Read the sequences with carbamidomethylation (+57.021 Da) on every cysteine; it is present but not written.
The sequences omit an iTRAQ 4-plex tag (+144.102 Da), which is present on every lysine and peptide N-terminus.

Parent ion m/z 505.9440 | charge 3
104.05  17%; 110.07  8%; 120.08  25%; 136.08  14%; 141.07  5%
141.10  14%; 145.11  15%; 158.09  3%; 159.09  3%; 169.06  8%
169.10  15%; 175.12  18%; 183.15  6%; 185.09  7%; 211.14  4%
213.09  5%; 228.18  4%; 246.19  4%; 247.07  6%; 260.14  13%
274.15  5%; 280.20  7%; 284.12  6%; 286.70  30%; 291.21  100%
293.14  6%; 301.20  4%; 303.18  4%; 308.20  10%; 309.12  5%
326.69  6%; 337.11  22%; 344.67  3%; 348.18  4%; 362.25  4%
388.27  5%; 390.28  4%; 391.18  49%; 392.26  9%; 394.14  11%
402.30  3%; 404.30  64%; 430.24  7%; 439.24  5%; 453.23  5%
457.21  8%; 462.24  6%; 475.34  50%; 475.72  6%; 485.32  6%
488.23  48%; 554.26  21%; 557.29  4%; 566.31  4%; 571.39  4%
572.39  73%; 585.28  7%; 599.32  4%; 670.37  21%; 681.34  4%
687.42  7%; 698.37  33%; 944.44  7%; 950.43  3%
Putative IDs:
- DMPPLMDPALK [0.99]
PTMs: only the fixed ones; Calculated mass: 1514.8080 Da; Precursor error: +1.4 ppm; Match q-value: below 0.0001; Source protein: Glutathione S-transferase theta-3 (Gstt3, Q99L20); Residues: 219-229
Peak identities: {"imm. M": 104.05, "internal-PA-CO": 141.10, "intact tag": 145.11, "internal-PA": 169.10, "internal-PL-CO": 183.15, "internal-DP-CO": 185.09, "internal-PL": 211.14, "internal-DP": 213.09, "internal-MD": 247.07, "b1": 260.14, "internal-DPA": 284.12, "y4 2+": 286.70, "y1": 291.21, "internal-PPL": 308.20, "b2": 391.18, "y2": 404.30, "internal-MPPL": 439.24, "internal-PLMD": 457.21, "y3": 475.34, "b3": 488.23, "internal-PPLMD": 554.26, "a4": 557.29, "y4": 572.39, "b4": 585.28, "a5": 670.37, "y5": 687.42, "b5": 698.37, "b7": 944.44}

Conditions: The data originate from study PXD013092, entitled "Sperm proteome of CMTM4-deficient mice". In terms of species, the sample is from Mus musculus. Sample conditions: material: sperm; itraq mix: Cmtm4 knockout and wild type. The protease used was trypsin. MS instrument: Q Exactive.